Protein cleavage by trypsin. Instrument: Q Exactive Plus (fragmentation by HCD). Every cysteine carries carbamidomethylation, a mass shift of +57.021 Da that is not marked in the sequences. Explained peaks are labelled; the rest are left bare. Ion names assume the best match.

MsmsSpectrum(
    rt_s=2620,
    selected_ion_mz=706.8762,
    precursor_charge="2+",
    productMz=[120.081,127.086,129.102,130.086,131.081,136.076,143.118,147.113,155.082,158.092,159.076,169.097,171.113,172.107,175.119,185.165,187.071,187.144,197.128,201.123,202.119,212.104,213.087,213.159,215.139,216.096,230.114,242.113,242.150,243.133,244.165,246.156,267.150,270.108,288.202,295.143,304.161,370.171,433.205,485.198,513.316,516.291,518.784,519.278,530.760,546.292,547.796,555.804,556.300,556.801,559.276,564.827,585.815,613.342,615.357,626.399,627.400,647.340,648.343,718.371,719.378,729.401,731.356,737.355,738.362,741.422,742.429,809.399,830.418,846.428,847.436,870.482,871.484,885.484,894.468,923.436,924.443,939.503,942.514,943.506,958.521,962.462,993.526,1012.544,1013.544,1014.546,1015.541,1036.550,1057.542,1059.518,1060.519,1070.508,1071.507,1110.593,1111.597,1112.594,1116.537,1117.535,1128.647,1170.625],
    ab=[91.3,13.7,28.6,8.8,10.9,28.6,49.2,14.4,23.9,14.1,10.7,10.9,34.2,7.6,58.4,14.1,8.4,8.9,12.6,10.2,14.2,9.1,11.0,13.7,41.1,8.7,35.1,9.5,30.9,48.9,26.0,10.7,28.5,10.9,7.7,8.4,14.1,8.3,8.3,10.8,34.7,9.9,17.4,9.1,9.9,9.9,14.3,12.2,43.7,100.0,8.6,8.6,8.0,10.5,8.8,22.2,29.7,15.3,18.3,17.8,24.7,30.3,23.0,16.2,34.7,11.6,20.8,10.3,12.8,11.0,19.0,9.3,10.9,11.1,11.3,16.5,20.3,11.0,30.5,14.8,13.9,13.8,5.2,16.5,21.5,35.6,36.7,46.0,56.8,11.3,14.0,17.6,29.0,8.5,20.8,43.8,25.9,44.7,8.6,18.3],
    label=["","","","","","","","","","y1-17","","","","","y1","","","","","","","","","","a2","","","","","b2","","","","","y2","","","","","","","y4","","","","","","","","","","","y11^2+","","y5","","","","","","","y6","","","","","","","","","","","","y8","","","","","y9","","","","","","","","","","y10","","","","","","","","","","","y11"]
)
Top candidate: LEIDGGVNVNNIR - high
Modifications: none
Molecular formula: C59H101N19O21
Mass error: -2.9 ppm
Backbone bonds with an ion: 9 of 12
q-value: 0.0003
Neutral mass: 1411.738 Da